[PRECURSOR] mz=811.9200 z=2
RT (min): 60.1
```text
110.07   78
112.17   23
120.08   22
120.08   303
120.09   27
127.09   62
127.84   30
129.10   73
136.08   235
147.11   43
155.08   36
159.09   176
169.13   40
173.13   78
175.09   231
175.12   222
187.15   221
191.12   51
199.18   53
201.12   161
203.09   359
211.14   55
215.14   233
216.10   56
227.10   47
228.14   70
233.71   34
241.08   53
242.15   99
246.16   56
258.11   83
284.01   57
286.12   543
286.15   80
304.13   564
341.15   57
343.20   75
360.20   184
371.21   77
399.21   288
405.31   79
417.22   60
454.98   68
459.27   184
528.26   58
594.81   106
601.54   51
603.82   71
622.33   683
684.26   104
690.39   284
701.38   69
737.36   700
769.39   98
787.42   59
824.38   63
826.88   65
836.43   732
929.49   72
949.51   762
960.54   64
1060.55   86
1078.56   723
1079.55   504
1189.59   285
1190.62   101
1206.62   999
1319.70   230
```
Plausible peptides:
1. AMTIQELVDYVNAR (0.99)
Calculated monoisotopic mass: 1621.8134 Da | Precursor error: +7.4 ppm | Matched intensity: 72% | Source protein: Tyrosine-protein phosphatase non-receptor type 9 (PTPN9, P43378) | Species: Homo sapiens | Precursor neutral mass: 1621.825 Da
Interpreted peaks: 136.08 = immonium Y, 175.09 = a2, 175.12 = y1, 187.15 = internal TI-CO, 203.09 = b2, 215.14 = internal TI, 242.15 = internal IQ, 246.16 = y2, 258.11 = internal QE, 286.12 = b3-H2O, 304.13 = b3, 343.20 = internal TIQ, 360.20 = y3, 399.21 = b4-H2O, 417.22 = b4, 459.27 = y4, 594.81 = y10-H2O²⁺, 603.82 = y10²⁺, 622.33 = y5, 737.36 = y6, 769.39 = b7-H2O, 836.43 = y7, 949.51 = y8, 1060.55 = y9-H2O, 1078.56 = y9, 1189.59 = y10-NH3, 1206.62 = y10, 1319.70 = y11

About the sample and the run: In terms of species, the sample is from Homo sapiens. The fragments were produced by HCD.